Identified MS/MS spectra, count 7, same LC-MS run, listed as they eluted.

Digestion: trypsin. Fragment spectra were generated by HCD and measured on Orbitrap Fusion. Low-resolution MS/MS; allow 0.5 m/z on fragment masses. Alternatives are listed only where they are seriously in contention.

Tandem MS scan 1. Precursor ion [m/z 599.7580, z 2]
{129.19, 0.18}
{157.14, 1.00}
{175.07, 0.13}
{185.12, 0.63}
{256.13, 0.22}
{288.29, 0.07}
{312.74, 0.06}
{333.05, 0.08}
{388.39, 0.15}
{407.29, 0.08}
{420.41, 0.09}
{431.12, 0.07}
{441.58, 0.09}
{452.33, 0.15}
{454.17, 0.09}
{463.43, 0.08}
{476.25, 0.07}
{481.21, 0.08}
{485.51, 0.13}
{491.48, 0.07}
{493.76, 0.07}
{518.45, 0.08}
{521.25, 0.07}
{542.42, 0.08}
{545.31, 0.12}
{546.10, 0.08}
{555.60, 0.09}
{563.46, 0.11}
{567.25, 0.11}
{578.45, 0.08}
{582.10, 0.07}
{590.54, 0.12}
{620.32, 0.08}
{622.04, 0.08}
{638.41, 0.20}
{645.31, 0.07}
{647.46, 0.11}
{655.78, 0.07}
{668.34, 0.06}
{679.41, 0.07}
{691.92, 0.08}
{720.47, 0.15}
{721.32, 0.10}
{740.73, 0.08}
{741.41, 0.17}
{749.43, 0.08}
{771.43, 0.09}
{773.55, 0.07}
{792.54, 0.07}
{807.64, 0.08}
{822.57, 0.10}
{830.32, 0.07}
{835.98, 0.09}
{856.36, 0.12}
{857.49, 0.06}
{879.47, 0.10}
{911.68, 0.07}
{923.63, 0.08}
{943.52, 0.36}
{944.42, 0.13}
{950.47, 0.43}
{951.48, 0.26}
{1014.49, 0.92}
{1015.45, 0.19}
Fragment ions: 452.33 (y(4)), 567.25 (y(5) +D), 638.41 (y(6) +A), 741.41 (y(7) +C), 856.36 (y(8) +D), 943.52 (y(9) +S), 1014.49 (y(10) +A), 185.12 (b(2) +AI), 256.13 (b(3) +A), 951.48 (b(10)), 129.19 (y(1)-18), 620.32 (y(6)-18), 157.14 (a(2)), 857.49 (y(8) iso1), 944.42 (y(9) iso1), 1015.45 (y(10) iso1)
Top hit: AIASDCADGM[+15.9949]TK, very likely

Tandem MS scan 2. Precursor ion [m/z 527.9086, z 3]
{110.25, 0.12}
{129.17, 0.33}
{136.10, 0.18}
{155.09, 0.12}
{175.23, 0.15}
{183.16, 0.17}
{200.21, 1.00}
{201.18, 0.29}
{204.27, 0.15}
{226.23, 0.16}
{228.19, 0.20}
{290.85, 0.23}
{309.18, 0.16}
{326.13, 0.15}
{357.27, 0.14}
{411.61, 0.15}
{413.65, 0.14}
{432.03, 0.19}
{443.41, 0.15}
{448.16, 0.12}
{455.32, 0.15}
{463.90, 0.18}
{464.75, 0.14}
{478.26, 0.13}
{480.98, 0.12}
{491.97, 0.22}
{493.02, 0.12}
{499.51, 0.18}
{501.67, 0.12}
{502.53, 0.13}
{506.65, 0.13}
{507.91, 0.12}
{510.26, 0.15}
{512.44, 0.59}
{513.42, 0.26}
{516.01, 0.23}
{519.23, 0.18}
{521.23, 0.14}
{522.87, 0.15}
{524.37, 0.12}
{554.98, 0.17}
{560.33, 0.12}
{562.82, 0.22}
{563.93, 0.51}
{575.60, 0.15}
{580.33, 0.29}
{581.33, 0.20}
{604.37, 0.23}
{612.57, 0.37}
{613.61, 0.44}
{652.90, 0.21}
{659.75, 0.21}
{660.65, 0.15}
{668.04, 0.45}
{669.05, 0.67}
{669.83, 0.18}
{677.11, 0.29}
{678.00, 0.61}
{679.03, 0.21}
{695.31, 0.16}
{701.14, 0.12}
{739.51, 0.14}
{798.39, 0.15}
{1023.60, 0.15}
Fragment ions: 175.23 (y(1) +R), 443.41 (y(3) +HM), 580.33 (y(4) +H), 290.85 (y(4)^2), 695.31 (y(5) +D), 798.39 (y(6) +C), 463.90 (y(7)^2 +K), 1023.60 (y(8) +P), 512.44 (y(8)^2), 563.93 (y(9)^2 +C), 613.61 (y(10)^2 +V), 678.00 (y(11)^2 +E), 228.19 (b(2) +NL), 357.27 (b(3) +E), 501.67 (b(9)^2), 200.21 (a(2)), 110.25 (imm(H))
Top hit: NLEVCPKCDHHMR, very likely

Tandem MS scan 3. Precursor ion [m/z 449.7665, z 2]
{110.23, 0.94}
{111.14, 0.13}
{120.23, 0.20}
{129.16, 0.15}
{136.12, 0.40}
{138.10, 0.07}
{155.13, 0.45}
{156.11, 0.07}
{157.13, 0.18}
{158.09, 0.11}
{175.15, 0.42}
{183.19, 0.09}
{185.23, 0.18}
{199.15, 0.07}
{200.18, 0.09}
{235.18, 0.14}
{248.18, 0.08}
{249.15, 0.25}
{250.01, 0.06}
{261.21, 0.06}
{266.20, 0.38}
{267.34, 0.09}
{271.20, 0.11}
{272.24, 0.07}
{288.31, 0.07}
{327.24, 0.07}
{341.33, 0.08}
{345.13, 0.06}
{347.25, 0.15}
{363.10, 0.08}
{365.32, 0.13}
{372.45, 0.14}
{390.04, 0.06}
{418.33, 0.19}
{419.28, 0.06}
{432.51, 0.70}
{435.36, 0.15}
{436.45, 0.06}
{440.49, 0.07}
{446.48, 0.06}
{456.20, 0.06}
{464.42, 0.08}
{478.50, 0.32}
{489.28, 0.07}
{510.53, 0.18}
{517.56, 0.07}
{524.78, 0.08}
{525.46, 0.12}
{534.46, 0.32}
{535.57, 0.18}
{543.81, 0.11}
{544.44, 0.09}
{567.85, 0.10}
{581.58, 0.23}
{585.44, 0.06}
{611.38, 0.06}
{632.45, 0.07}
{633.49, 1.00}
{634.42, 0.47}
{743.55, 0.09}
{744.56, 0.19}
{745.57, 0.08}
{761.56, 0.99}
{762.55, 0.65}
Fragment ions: 175.15 (y(1) +R), 288.31 (y(2) +L), 435.36 (y(3) +F), 534.46 (y(4) +V), 633.49 (y(5) +V), 761.56 (y(6) +Q), 266.20 (b(2) +HQ), 365.32 (b(3) +V), 464.42 (b(4) +V), 611.38 (b(5) +F), 157.13 (y(1)-18), 271.20 (y(2)-17), 418.33 (y(3)-17), 743.55 (y(6)-18), 744.56 (y(6)-17), 248.18 (b(2)-18), 249.15 (b(2)-17), 347.25 (b(3)-18), 120.23 (imm(F)), 419.28 (y(3)-17 iso1), 634.42 (y(5) iso1), 745.57 (y(6)-17 iso1)
Top hit: HQVVFLR, near certain
Matched intensity: 45%; Bond coverage: 6 of 6; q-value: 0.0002

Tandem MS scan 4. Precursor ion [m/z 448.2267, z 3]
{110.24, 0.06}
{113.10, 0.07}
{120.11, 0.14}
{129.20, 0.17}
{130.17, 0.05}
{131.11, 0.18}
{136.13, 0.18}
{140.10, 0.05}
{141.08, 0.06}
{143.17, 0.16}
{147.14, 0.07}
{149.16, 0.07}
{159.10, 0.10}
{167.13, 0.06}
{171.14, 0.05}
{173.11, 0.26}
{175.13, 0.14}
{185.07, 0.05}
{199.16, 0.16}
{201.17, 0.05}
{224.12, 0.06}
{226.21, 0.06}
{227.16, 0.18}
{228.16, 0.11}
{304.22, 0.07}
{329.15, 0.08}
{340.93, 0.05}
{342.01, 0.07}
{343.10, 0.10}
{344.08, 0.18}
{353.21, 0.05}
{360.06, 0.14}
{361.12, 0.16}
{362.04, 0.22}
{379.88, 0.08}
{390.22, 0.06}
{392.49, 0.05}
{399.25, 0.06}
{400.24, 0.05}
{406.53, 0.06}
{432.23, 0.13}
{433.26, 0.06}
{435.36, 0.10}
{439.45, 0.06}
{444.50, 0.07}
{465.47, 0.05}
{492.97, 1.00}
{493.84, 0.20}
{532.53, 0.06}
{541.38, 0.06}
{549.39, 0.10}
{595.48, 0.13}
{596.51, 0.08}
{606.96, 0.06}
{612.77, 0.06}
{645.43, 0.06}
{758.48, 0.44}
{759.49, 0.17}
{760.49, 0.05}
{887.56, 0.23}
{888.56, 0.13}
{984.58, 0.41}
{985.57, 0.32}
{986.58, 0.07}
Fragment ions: 175.13 (y(1) +R), 304.22 (y(2) +E), 432.23 (y(3) +K), 595.48 (y(4) +Y), 758.48 (y(5) +Y), 379.88 (y(5)^2), 887.56 (y(6) +E), 444.50 (y(6)^2), 984.58 (y(7) +P), 492.97 (y(7)^2), 329.15 (y(7)^3), 549.39 (y(8)^2 +L), 159.10 (b(2) +AS), 435.36 (y(6)-18^2), 141.08 (b(2)-18), 131.11 (a(2)), 136.13 (imm(Y)), 759.49 (y(5) iso1), 888.56 (y(6) iso1), 985.57 (y(7) iso1)
Top hit: ASSLPEYYKER, near certain
Matched intensity: 50%; Bond coverage: 9 of 10; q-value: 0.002

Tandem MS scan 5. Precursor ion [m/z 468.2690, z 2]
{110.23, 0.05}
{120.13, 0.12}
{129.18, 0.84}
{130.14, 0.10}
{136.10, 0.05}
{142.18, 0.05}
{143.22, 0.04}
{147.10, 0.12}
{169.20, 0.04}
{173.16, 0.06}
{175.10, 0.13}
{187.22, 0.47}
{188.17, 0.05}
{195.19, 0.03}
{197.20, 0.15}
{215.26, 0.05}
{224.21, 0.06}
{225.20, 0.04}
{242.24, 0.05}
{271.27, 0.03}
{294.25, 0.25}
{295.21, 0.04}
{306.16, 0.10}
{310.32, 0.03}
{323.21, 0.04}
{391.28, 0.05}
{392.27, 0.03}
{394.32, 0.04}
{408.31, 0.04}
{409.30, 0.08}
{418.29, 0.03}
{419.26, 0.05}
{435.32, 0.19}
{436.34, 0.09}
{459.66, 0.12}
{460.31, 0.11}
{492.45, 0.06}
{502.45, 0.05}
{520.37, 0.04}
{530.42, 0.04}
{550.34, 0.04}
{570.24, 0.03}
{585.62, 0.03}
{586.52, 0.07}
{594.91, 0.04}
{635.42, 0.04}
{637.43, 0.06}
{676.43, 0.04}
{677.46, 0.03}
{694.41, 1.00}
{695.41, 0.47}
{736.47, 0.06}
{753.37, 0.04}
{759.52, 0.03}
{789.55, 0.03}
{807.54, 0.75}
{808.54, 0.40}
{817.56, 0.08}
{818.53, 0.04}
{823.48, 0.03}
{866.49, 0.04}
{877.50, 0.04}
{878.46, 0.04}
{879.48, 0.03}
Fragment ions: 175.10 (y(1) +R), 435.32 (y(3) +FI), 550.34 (y(4) +D), 637.43 (y(5) +S), 694.41 (y(6) +G), 807.54 (y(7) +L), 242.24 (b(2) +KL), 418.29 (y(3)-17), 676.43 (y(6)-18), 789.55 (y(7)-18), 224.21 (b(2)-18), 120.13 (imm(F)), 695.41 (y(6) iso1), 808.54 (y(7) iso1)
Top hit: KLGSDFIR, near certain
Matched intensity: 45%; Bond coverage: 6 of 7; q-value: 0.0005

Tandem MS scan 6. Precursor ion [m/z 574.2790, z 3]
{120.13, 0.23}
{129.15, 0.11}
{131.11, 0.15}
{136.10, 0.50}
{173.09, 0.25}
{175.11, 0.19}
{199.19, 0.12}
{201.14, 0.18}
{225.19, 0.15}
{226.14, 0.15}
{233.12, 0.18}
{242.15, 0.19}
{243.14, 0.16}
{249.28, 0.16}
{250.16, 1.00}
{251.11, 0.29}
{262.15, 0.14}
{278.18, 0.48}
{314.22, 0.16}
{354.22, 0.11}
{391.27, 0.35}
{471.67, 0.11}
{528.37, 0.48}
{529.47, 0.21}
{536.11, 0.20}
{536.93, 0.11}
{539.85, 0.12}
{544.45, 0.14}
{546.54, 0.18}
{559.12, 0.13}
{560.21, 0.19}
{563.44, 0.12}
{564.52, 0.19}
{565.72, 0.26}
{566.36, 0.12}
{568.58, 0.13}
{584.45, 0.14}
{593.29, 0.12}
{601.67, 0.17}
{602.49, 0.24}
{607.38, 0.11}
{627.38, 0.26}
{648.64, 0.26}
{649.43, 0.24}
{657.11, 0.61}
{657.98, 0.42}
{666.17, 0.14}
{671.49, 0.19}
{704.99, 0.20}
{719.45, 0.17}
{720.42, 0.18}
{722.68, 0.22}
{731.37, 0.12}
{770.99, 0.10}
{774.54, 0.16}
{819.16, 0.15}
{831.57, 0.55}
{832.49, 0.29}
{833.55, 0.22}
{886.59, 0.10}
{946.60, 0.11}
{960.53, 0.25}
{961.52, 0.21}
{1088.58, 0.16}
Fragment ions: 175.11 (y(1) +R), 528.37 (y(4) +HIC), 627.38 (y(5) +V), 314.22 (y(5)^2), 774.54 (y(6) +F), 831.57 (y(7) +G), 960.53 (y(8) +E), 1088.58 (y(9) +Q), 250.16 (a(2)), 278.18 (y(2) or b(2)), 391.27 (y(3) or b(3)), 657.11 (b(11)-18^2 or y(11)-18^2), 666.17 (y(11)^2 or b(11)^2), 722.68 (y(12)^2 or b(12)^2), 568.58 (parent-18^3), 120.13 (imm(F)), 136.10 (imm(Y)), 529.47 (y(4) iso1), 832.49 (y(7) iso1)
Top hit: NYLQNQEGFVHICR, very likely

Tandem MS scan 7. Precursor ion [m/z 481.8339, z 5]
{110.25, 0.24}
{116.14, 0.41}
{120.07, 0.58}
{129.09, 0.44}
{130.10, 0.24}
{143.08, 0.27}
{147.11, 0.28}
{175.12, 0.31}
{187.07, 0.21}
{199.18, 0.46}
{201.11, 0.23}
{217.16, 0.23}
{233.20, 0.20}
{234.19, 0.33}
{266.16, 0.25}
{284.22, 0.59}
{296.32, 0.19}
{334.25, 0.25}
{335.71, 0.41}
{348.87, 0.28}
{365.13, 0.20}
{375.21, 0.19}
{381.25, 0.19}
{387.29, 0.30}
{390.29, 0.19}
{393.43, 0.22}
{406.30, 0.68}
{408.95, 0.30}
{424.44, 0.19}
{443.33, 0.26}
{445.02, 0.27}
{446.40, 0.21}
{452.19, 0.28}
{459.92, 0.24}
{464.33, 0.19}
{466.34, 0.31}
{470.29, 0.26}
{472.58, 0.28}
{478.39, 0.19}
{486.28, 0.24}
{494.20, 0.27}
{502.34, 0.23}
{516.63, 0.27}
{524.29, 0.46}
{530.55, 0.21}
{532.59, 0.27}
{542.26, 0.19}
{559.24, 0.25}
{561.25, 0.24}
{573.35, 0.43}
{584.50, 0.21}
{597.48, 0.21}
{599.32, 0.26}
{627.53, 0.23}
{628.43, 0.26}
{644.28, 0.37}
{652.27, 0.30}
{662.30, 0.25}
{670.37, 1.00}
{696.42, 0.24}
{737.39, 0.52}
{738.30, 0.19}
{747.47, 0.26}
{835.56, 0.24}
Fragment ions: 147.11 (y(1) +K), 452.19 (y(4) +FTG), 599.32 (y(5) +F), 696.42 (y(6) +P), 348.87 (y(6)^2), 129.09 (y(1)-18), 187.07 (y(2)-17), 478.39 (parent-18^5), 110.25 (imm(H)), 120.07 (imm(F))
Top hit: STVGHDLNLDVCSKCHPFFTGK, very likely